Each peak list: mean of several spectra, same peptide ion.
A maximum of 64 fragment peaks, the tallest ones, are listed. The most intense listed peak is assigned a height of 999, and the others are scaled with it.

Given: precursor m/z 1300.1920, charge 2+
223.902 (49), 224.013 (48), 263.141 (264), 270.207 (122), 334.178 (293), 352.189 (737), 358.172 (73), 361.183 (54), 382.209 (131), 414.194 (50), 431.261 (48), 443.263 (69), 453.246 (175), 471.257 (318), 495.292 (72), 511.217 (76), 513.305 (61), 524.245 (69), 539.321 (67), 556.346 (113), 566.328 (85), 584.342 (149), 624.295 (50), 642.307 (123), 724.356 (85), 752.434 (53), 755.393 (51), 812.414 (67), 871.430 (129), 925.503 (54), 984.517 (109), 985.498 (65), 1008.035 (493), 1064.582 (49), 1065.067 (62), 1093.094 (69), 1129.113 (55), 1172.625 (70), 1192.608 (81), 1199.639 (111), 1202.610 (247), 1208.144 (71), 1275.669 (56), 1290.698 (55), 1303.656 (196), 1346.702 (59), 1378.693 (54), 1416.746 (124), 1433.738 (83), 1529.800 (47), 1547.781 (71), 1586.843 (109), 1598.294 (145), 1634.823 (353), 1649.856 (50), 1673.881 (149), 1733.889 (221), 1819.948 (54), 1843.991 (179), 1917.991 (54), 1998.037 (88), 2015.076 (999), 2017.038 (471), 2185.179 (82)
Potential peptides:
#1 AIASAGLPALVSN(deam)SFSKIFSLYGER (near certain)
Calculated monoisotopic mass: 2598.3694 Da | Share of listed intensity explained: 26% | Protein match: Aromatic-amino-acid aminotransferase (tyrB, P04693) | Location: 231-255 | Taxon: Escherichia coli
Assigned peaks:
223.902 49 n/a
224.013 48 n/a
263.141 264 n/a
270.207 122 n/a
334.178 293 internal LYG
352.189 737 n/a
358.172 73 n/a
361.183 54 y3
382.209 131 n/a
414.194 50 n/a
431.261 48 n/a
443.263 69 a6
453.246 175 b6-H2O
471.257 318 b6
495.292 72 n/a
511.217 76 n/a
513.305 61 n/a
524.245 69 y4
539.321 67 n/a
556.346 113 a7
566.328 85 b7-H2O
584.342 149 b7
624.295 50 n/a
642.307 123 n/a
724.356 85 y6
752.434 53 b9
755.393 51 n/a
812.414 67 n/a
871.430 129 y7
925.503 54 n/a
984.517 109 y8
985.498 65 n/a
1008.035 493 n/a
1064.582 49 n/a
1065.067 62 y19++
1093.094 69 n/a
1129.113 55 y21++
1172.625 70 y22++
1192.608 81 n/a
1199.639 111 y10
1202.610 247 n/a
1208.144 71 y23++
1275.669 56 n/a
1290.698 55 n/a
1303.656 196 n/a
1346.702 59 y11
1378.693 54 n/a
1416.746 124 n/a
1433.738 83 y12
1529.800 47 n/a
1547.781 71 n/a
1586.843 109 n/a
1598.294 145 n/a
1634.823 353 n/a
1649.856 50 n/a
1673.881 149 n/a
1733.889 221 n/a
1819.948 54 n/a
1843.991 179 n/a
1917.991 54 n/a
1998.037 88 y18-H2O
2015.076 999 n/a
2017.038 471 n/a
2185.179 82 n/a

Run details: Organism(s): Escherichia coli. How were the ions fragmented? By HCD.